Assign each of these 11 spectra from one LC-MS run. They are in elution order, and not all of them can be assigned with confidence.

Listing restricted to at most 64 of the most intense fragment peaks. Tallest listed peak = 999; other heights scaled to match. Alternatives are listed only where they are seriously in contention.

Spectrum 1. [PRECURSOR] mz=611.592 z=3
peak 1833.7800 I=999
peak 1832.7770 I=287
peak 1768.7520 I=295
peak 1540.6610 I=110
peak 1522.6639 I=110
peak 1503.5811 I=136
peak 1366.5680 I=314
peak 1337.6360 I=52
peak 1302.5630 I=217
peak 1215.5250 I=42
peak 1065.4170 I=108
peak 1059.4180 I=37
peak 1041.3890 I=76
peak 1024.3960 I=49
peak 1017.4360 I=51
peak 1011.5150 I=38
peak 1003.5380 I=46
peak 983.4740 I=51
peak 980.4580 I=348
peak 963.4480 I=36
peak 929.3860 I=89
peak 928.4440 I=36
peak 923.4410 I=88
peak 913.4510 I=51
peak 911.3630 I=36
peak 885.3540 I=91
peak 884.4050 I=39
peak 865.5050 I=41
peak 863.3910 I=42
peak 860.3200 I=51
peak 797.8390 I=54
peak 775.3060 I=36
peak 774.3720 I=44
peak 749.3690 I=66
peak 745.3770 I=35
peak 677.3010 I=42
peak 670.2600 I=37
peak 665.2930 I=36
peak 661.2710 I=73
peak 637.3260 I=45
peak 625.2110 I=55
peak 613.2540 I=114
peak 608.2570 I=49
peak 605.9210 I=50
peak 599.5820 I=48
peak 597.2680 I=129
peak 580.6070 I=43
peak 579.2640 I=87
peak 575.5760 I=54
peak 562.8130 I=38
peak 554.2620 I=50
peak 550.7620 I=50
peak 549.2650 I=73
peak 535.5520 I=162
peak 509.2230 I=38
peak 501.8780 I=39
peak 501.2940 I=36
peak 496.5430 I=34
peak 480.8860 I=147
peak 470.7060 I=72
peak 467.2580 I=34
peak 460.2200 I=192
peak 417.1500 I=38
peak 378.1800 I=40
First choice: DLTHSDSESSLHM(ox)SDR (0.90)
Calculated mass: 1831.7643 Da
Matched intensity: 18%
Source protein: Stromal interaction molecule 1 (STIM1, Q13586)
Protein positions: 515-530
Species: Homo sapiens
Annotated peaks:
501.88: y13+++
554.26: b5
605.92: prec-NH3+++
661.27: y5
885.35: b8
1059.42: b10
1215.53: y11-CH4SO
1366.57: y12
1540.66: y14-CH4SO
1832.78: prec

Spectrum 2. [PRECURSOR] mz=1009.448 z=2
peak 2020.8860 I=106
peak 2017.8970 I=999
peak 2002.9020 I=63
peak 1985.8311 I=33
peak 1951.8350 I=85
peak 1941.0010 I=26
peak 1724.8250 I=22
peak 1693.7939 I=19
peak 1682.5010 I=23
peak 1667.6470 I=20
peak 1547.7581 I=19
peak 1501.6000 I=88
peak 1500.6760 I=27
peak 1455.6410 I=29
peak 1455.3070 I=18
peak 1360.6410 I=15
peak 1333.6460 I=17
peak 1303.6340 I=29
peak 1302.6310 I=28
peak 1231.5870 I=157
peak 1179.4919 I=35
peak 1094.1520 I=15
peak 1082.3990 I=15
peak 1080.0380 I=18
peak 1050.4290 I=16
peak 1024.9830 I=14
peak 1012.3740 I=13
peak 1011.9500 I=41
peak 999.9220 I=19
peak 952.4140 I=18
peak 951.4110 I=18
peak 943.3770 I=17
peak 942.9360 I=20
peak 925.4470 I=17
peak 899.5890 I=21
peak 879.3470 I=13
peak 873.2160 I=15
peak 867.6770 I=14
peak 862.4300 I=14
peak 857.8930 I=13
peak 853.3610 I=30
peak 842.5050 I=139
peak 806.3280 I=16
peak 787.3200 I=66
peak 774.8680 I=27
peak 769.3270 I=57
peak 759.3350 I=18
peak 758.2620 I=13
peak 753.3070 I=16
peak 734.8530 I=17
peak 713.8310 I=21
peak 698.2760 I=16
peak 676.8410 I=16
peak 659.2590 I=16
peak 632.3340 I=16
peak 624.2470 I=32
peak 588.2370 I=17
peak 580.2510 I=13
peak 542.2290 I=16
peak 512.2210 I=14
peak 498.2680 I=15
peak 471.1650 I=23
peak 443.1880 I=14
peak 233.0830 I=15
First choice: GSYYSTGAPSGQTELSQER (0.90)
Calculated mass: 2016.9025 Da
Matched intensity: 51%
Source protein: Transcription factor Gibbin (AHDC1, Q5TGY3)
Protein positions: 814-832
Species: Homo sapiens
Annotated peaks:
632.33: y5
659.26: b6
698.28: b7-H2O
769.33: b8-H2O
787.32: b8
862.43: y7
1231.59: y11
1302.63: y12
1303.63: y12 iso1
1547.76: y15
1693.79: y16-NH3
2017.90: prec

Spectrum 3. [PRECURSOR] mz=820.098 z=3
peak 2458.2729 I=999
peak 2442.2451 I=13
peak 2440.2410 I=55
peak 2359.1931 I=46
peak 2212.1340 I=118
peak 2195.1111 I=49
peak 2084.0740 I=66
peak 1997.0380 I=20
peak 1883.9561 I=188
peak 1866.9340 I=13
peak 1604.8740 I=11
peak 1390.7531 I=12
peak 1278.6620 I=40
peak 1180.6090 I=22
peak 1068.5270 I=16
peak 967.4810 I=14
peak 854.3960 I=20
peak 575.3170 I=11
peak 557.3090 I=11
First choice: VFQSLPHENKPLTLSNYQTNK (0.90)
Calculated mass: 2457.2652 Da
Matched intensity: 96%
Source protein: Cystatin-B (CSTB, P04080)
Protein positions: 69-89
Species: Homo sapiens
Annotated peaks:
557.31: b5-H2O
575.32: b5
854.40: y7
967.48: y8
1068.53: y9
1180.61: b10
1278.66: y11
1390.75: b12
1604.87: b14
1866.93: y16-NH3
1883.96: y16
1997.04: y17
2084.07: y18
2195.11: y19-NH3
2212.13: y19
2359.19: y20
2458.27: prec

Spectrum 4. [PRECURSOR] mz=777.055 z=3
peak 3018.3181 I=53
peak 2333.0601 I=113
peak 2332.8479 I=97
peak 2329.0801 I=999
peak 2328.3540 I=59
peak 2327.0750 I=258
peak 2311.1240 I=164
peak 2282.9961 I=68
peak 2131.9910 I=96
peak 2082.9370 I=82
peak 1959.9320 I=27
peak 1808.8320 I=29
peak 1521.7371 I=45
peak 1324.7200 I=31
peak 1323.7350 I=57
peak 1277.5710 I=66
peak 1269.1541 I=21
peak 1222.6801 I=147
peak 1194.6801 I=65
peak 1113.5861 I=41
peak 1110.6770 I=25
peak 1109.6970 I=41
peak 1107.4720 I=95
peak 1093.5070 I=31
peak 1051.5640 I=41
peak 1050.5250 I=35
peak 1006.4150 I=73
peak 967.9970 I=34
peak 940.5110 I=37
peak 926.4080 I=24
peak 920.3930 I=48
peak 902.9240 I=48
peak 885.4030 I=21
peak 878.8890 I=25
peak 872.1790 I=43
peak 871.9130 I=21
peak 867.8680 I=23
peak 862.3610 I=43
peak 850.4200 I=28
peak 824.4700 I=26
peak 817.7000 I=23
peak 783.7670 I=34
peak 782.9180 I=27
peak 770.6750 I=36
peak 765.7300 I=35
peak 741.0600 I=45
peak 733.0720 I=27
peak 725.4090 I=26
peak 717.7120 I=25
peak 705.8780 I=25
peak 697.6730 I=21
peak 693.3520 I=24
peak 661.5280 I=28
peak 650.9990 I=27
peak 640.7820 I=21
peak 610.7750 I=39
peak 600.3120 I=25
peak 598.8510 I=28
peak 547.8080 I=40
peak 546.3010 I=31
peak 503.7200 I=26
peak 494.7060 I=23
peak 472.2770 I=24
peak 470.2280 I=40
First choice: TQTQRPNLIGLTSGDM(ox)DVNPR (0.90)
Calculated mass: 2328.1492 Da
Matched intensity: 20%
Source protein: RNA-binding protein 27 (RBM27, Q9P2N5)
Protein positions: 511-531
Species: Homo sapiens
Annotated peaks:
494.71: y9-H2O++
503.72: y9++
546.30: b10-H2O++
600.31: y5
610.78: y11++
705.88: b13++
782.92: b15-H2O++
862.36: y7
1006.42: y9
1050.53: y19++
1107.47: y10
1194.68: a11
1222.68: b11
1277.57: y12
1323.74: b12

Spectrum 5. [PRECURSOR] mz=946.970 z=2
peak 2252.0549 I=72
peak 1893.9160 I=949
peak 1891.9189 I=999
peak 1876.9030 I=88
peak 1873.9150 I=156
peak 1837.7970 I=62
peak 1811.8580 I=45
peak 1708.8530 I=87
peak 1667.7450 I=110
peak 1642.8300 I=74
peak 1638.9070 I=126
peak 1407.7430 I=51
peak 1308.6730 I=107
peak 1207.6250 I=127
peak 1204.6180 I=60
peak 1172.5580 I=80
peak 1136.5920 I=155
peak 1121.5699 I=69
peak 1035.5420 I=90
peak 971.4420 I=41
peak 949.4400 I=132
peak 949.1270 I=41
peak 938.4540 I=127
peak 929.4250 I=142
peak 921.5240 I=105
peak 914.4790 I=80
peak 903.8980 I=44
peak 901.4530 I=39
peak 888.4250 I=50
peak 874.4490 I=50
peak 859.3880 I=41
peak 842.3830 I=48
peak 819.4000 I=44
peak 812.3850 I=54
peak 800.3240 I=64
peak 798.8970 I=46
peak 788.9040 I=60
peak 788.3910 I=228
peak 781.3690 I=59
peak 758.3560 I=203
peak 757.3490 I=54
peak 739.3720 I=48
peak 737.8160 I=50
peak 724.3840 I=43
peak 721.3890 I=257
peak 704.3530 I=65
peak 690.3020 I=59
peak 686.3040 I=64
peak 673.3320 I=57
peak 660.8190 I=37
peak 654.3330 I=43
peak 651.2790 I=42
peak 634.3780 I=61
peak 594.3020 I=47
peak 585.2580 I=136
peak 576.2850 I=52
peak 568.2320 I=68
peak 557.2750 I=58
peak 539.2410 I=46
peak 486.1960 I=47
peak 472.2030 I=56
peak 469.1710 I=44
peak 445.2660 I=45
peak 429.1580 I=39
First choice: EGGANGVTATNTVSGLM(ox)GLK (0.90)
Calculated mass: 1891.9309 Da
Matched intensity: 23%
Source protein: Dihydropyrimidine dehydrogenase [NADP(+)] (DPYD, Q12882)
Protein positions: 726-745
Species: Homo sapiens
Annotated peaks:
469.17: b6-NH3
486.20: b6
568.23: b7-NH3
585.26: b7
686.30: b8
704.35: y7-NH3
721.39: y7
724.38: y15-NH3++
757.35: b9
938.45: prec-NH3++
1035.54: y10
1136.59: y11
1172.56: b13
1207.63: y12
1308.67: y13
1407.74: y14

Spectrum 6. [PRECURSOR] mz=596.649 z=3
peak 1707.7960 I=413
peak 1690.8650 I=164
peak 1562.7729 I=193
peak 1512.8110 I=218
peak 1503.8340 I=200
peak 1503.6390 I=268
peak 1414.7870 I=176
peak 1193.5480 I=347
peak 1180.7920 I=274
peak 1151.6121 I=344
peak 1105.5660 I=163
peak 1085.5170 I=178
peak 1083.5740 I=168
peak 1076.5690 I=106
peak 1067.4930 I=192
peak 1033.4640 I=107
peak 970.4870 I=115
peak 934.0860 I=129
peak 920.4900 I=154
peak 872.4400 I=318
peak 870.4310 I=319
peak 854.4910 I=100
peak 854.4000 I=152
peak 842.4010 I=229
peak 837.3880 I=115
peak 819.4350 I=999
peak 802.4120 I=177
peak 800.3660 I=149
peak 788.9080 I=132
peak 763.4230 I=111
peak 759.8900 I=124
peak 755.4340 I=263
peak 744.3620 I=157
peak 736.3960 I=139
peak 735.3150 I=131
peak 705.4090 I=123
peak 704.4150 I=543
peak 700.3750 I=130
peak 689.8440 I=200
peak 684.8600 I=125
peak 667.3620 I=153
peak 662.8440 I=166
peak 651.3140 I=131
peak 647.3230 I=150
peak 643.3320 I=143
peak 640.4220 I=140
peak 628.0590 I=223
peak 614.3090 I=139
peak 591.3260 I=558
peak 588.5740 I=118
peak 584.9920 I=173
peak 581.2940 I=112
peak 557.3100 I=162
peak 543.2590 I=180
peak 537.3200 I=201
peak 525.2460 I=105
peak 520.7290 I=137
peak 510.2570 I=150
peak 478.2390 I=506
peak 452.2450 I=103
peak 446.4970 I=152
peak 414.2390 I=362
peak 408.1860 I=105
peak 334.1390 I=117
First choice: QKGQIEGEVDLIGM(ox)VR (0.90)
Calculated mass: 1786.9247 Da
Matched intensity: 29%
Source protein: Surfeit locus protein 1 (SURF1, Q15526)
Protein positions: 193-208
Species: Homo sapiens
Annotated peaks:
478.24: y4
537.32: b5-H2O
591.33: y5
704.42: y6
755.43: y7-CH4SO
802.41: y7-NH3
819.44: y7
870.43: b8
1067.49: b10-NH3

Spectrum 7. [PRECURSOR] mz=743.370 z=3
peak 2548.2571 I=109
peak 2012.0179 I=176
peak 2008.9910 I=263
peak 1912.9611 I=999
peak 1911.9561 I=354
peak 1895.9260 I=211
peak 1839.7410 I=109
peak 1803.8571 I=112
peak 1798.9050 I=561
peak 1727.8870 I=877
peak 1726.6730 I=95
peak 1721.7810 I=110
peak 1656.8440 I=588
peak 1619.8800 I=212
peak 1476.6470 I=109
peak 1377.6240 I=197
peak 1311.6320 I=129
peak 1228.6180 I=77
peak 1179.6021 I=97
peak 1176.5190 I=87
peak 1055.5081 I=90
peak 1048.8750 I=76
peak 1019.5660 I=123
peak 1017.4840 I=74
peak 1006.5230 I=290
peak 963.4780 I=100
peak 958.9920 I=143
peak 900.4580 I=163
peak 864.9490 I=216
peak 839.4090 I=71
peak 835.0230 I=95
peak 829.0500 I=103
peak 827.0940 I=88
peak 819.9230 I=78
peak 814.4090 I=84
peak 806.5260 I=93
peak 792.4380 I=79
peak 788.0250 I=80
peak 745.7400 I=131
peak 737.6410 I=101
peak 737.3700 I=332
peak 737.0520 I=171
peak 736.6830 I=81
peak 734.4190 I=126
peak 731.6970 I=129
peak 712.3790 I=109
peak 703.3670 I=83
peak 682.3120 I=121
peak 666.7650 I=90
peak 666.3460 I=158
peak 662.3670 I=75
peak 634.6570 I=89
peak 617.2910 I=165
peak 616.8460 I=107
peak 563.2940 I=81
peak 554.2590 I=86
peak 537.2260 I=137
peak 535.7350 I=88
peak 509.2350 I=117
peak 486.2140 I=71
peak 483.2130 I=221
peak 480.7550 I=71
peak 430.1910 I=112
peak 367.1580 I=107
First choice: ESVNAAFEM(ox)TLTEGSKLEKK (0.90)
Calculated mass: 2227.1042 Da
Matched intensity: 44%
Source protein: Enoyl-CoA hydratase, mitochondrial (ECHS1, P30084)
Protein positions: 242-261
Species: Homo sapiens
Annotated peaks:
430.19: b4
483.21: b5-H2O
554.26: b6-H2O
737.37: prec-H2O+++
819.92: y14-H2O++
1006.52: y18++
1019.57: y9
1656.84: y14
1727.89: y15
1798.91: y16
1895.93: y17-NH3
1912.96: y17
2012.02: y18

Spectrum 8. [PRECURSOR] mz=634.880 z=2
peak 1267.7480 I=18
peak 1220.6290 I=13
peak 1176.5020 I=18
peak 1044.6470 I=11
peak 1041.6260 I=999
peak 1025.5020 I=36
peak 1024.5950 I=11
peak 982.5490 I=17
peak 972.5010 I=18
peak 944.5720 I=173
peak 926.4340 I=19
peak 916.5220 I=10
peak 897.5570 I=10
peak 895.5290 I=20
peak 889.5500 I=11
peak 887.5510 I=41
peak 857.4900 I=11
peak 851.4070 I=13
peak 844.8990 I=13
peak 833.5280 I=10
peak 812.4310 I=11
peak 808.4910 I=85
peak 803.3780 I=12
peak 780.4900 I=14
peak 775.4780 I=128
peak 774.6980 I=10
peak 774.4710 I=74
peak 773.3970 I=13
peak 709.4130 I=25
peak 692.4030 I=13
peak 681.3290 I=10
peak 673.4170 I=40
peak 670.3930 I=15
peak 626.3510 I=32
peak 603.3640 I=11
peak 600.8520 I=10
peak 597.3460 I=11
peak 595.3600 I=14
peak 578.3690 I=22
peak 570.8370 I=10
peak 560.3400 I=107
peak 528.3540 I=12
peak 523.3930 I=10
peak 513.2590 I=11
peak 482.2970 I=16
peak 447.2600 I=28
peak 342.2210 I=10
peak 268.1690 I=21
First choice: NIPGITLLNVSK (0.99)
Calculated mass: 1267.7500 Da
Matched intensity: 68%
Source protein: Large ribosomal subunit protein uL4 (RPL4, P36578)
Protein positions: 223-234
Species: Homo sapiens
Annotated peaks:
447.26: y4
482.30: internal PGITL
560.34: y5
673.42: y6
692.40: b7-NH3
709.41: b7
774.47: y7
887.55: y8
944.57: y9
1024.60: y10-NH3
1041.63: y10

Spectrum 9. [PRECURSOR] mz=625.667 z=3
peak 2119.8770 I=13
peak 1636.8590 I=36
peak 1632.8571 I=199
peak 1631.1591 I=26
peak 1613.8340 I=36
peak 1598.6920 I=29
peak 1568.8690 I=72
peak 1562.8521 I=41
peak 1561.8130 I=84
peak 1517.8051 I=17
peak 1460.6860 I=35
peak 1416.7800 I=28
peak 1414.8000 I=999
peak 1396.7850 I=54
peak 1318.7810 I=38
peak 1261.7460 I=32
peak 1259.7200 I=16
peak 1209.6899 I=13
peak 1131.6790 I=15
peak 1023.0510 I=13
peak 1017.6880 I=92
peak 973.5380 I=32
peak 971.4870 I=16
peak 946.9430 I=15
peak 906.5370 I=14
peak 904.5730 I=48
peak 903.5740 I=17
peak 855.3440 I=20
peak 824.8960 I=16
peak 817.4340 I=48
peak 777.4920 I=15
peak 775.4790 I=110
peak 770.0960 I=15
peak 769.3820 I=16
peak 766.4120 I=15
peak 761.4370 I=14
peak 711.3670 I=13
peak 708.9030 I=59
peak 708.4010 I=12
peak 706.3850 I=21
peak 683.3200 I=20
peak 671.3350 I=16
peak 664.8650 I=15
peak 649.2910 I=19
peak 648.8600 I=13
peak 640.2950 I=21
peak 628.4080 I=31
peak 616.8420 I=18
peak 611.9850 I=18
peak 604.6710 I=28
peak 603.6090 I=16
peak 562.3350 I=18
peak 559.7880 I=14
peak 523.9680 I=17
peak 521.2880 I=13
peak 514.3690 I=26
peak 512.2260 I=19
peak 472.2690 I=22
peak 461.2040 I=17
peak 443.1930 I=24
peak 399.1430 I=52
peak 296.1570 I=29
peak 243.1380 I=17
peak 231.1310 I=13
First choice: ELAM(ox)PGEDLKFNLILR (0.99)
Calculated mass: 1873.9972 Da
Matched intensity: 58%
Source protein: Elongation factor Tu, mitochondrial (TUFM, P49411)
Protein positions: 399-414
Species: Homo sapiens
Annotated peaks:
296.16: b3-H2O
443.19: b4-H2O
461.20: b4
514.37: y4
628.41: y5
775.48: y6
903.57: y7
1131.68: y9
1396.79: y12-H2O
1414.80: y12
1561.81: y13
1568.87: y14-CH4SO
1632.86: y14

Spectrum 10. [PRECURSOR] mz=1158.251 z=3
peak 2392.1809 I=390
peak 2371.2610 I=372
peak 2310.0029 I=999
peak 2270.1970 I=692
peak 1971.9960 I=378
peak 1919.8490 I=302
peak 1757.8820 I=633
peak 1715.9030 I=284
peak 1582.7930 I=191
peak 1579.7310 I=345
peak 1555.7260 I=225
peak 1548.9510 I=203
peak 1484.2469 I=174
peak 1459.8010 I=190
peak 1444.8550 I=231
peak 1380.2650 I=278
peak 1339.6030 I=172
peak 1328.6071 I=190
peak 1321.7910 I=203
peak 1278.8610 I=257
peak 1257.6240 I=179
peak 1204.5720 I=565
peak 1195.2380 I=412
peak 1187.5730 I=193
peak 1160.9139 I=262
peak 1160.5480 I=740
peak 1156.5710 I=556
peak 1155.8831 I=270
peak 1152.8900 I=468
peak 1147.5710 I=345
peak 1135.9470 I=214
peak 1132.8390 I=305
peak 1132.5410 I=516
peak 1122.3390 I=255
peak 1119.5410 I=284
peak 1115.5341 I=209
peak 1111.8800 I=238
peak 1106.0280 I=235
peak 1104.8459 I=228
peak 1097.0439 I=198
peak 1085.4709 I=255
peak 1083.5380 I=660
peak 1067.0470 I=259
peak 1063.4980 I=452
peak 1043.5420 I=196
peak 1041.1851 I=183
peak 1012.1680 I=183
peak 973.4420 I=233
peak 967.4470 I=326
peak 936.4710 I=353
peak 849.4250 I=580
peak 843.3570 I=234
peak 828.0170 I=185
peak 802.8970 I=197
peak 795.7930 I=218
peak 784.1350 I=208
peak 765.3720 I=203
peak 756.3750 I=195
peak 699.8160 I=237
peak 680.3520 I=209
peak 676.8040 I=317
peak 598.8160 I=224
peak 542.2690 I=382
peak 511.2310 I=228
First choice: SLGGSSLTETEAAPSLTLPSVDYIPQDSPTPSVR (0.60); alternatively none of these (0.40)
Annotated peaks:
542.27: y10++
598.82: y11++
680.35: y12++
1083.54: y10
1115.53: b12-H2O
1204.57: b13
1484.25: y28-NH3++
1715.90: b18
1757.88: y16
1972.00: y18

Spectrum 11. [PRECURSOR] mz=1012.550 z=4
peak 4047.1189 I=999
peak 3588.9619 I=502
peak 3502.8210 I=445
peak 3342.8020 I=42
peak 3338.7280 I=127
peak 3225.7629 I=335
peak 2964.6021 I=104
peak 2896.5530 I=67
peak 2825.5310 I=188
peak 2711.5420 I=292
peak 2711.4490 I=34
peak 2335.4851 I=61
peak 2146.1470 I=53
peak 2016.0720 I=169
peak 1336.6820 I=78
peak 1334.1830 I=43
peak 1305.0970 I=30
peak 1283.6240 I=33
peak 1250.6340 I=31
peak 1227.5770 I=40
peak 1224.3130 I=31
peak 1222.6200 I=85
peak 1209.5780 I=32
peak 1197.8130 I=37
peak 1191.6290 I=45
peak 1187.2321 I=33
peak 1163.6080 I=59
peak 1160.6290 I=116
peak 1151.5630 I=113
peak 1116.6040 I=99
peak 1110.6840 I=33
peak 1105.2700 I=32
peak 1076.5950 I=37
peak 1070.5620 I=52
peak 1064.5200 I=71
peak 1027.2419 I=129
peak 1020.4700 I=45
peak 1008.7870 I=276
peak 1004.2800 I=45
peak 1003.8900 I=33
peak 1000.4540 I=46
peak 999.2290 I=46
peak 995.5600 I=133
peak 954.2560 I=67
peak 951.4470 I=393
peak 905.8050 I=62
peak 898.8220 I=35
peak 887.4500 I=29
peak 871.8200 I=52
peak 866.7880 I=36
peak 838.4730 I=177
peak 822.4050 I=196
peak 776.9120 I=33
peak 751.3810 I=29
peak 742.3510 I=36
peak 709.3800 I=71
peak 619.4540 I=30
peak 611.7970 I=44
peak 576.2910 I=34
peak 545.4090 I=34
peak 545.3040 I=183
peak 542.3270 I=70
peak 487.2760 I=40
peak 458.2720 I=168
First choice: VKATAAPAGAPPQPQDLEFTKLPNGLVIASLENYSPVSR (0.90)
Calculated mass: 4046.1477 Da
Matched intensity: 56%
Source protein: Cytochrome b-c1 complex subunit 2, mitochondrial (UQCRC2, P22695)
Protein positions: 22-60
Species: Homo sapiens
Annotated peaks:
458.27: y4
542.33: b6
545.30: y5
576.29: y10++
611.80: y11++
709.38: y13-NH3++
822.41: y7
838.47: b10
871.82: b26+++
951.45: y8
1064.52: y9
1070.56: y29+++
1116.60: b22++
1151.56: y10
1160.63: b13
1222.62: y11
1250.63: b25++
2825.53: b28
2896.55: b29
3225.76: b32
3502.82: b34
4047.12: prec

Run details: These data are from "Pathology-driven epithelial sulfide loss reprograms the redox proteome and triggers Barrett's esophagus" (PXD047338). Organism of origin: Homo sapiens. The study examines protein persulfidation and total proteome changes in esophageal epithelium across healthy squamous, reflux-exposed (GERD) and metaplastic (Barrett's esophagus) tissue from patients. Experimental models altering hydrogen sulfide levels are also used. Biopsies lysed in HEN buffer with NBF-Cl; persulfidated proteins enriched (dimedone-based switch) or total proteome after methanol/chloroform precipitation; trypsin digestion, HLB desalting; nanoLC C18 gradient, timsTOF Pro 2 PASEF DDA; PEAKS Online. The sample: material: esophageal biopsy. Proteolytic enzyme: trypsin. The mass spectrometer used for acquisition was timsTOF Pro 2.